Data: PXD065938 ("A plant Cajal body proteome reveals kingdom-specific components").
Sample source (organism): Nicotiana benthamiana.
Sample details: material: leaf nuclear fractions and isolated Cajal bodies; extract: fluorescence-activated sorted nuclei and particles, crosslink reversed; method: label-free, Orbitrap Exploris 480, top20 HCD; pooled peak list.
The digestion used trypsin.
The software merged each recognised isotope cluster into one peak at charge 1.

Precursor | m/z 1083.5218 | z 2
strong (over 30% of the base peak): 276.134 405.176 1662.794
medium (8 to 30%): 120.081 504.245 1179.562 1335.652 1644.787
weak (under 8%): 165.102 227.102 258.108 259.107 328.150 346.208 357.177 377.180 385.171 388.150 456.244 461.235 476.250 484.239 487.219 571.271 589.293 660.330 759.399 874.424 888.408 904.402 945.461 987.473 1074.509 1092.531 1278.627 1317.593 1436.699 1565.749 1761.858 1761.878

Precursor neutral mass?
Using (m/z − 1.00728) × 2, the mass is 2165.029 Da.

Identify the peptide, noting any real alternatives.
1) FQEVPETGVSFADVAGADQAK, probability 0.99

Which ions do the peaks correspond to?
F immonium (120.081); int(PE) (227.102); int(QE) (258.108); b2-17 (259.107); b2 (276.134); int(PET) (328.150); y3 (346.208); int(QEV) (357.177); a3 (377.180); int(PETG) (385.171); b3-17 (388.150); b3 (405.176); y4 (461.235); a4 (476.250); int(PETGV) (484.239); b4-17 (487.219); b4 (504.245); int(PETGVS) (571.271); y6 (589.293); y7 (660.330); y8 (759.399); y9 (874.424); b8 (888.408); y10 (945.461); b9 (987.473); b10 (1074.509); y11 (1092.531); y12 (1179.562); y13 (1278.627); y14 (1335.652); y15 (1436.699); y16 (1565.749); y17-18 (1644.787); y17 (1662.794); y18 (1761.858)

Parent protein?
ATP-dependent zinc metalloprotease FTSH, chloroplastic (LOC104227163, A0A1U7WCC6, Nicotiana sylvestris), residues 242 to 262; the same sequence is also encoded elsewhere (other genes: 1).

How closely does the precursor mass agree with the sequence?
The calculated m/z comes out at 1083.5211, for an error of +0.6 ppm.

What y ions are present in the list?
y3, y4, y6, y7, y8, y9, y10, y11, y12, y13, y14, y15, y16, y17 and y18.